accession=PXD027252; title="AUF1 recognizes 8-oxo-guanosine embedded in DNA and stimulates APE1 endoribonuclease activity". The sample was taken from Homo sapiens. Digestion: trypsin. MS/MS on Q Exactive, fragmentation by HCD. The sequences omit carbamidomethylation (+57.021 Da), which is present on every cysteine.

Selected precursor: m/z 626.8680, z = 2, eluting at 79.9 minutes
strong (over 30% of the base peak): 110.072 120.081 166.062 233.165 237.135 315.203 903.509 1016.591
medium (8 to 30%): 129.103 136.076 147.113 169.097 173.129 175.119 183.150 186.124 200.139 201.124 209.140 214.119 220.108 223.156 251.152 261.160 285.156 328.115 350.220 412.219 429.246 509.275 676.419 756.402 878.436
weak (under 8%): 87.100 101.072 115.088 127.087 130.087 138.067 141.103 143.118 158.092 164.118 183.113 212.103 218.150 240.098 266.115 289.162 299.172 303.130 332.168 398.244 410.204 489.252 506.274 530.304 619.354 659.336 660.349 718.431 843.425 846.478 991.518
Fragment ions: y(1) at 175.119 | y(4) at 506.274 | y(5) at 619.354 | y(6) at 718.431 | y(7) at 846.478 | y(8) at 903.509 | y(9) at 1016.591 | b(2) at 237.135 | b(3) at 350.220 | y(1)-NH3 at 158.092 | y(4)-NH3 at 489.252 | a(2) at 209.140 | internal-GQV at 285.156 | internal-IGQ at 299.172 | internal-IGQV at 398.244 | imm(Q) at 101.072 | imm(H) at 110.072
Best candidate: VHIGQVIMSIR
Est. probability: 99%
Mods: none
Formula: C55H97N17O14S
Theoretical neutral mass: 1251.7122 Da
Explained intensity: 37%
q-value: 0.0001
Measured neutral mass: 1251.721 Da